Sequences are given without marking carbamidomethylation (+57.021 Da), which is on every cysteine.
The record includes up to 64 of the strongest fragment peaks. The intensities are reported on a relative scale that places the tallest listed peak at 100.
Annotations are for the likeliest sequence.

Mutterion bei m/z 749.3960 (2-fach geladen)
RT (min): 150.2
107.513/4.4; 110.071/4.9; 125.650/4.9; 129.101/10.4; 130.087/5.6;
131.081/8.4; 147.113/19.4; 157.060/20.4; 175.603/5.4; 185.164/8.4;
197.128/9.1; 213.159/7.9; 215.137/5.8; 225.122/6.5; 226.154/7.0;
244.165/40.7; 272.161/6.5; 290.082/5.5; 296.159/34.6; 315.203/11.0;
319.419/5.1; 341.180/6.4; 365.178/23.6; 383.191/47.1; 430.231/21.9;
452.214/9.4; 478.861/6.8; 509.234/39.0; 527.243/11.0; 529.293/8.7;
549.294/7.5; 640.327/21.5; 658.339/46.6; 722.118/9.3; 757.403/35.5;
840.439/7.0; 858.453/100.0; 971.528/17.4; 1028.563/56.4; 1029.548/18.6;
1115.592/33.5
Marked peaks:
y1-H2O 129.101
y1-NH3 130.087
y1 147.113
a2 197.128
LT internal 215.137
b2 225.122
y2-H2O 226.154
y2 244.165
IAS internal 272.161
b3 296.159
y3 315.203
b4-H2O 365.178
b4 383.191
y4 430.231
b5-H2O 452.214
b6-H2O 509.234
b6 527.243
y5 529.293
y11-H2O^2 549.294
b7 640.327
y6 658.339
y7 757.403
b9 840.439
y8 858.453
y9 971.528
y10 1028.563
y11 1115.592
Peptide matches:
#1 (pyro)-QIASSGLTVEVDAPK: fairly high
Calculated mass: 1496.7722 Da
Protein match: Keratin, type I cytoskeletal 18 (KRT18, P05783)
Position in protein: 227-241
Order taken from the database: Q1-I2

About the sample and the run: The material is from Homo sapiens. Sample details: material: colorectal tissue, microdissected cells (FFPE); clinical group: normal mucosa. Fragmented using HCD.